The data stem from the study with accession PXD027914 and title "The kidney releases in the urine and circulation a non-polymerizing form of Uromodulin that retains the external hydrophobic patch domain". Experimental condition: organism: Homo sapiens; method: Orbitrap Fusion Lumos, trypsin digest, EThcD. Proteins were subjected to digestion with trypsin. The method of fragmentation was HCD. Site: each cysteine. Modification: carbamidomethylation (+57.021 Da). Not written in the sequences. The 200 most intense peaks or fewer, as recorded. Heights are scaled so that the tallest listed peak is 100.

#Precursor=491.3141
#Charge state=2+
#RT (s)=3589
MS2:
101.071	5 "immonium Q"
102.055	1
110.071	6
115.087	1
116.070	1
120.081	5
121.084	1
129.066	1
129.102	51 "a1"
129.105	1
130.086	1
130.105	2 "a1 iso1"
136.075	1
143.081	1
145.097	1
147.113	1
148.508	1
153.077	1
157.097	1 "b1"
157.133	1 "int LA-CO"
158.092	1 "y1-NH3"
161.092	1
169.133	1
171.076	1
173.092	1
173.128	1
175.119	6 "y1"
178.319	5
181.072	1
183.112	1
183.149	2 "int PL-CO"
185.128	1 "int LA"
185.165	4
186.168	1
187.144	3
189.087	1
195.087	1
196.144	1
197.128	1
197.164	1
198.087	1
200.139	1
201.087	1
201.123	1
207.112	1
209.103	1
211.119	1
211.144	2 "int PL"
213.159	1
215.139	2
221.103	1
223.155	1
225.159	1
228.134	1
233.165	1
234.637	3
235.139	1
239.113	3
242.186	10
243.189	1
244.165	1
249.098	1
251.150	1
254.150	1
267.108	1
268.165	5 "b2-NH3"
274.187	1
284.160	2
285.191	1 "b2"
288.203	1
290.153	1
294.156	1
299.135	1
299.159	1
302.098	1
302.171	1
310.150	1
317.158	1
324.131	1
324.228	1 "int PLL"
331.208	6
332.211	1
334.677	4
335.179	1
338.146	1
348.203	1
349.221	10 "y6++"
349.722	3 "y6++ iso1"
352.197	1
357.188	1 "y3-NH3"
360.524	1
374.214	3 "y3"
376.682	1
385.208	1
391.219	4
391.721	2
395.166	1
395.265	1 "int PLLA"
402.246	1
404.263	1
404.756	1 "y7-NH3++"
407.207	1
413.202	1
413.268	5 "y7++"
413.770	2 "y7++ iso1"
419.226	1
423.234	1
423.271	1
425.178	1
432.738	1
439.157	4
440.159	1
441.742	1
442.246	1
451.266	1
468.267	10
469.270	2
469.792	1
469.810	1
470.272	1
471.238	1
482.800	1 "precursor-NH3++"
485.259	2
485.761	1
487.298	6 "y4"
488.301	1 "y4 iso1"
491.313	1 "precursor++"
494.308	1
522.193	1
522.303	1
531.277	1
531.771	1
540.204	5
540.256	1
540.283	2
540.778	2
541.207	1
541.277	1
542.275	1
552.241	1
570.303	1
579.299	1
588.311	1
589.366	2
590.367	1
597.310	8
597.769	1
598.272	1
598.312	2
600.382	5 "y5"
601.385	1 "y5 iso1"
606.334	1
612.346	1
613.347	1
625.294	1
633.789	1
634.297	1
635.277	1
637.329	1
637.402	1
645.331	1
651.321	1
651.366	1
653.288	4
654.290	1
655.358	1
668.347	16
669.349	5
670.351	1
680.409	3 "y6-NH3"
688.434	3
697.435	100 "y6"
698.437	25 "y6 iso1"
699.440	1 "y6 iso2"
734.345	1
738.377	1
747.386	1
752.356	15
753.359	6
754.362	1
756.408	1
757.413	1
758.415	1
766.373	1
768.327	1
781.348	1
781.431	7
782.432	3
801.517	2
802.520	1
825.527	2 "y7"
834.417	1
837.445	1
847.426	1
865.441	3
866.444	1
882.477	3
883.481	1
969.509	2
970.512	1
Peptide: [Carbamyl]-LKPLLAQR, 85%
Modifications: carbamylation on the N-terminus | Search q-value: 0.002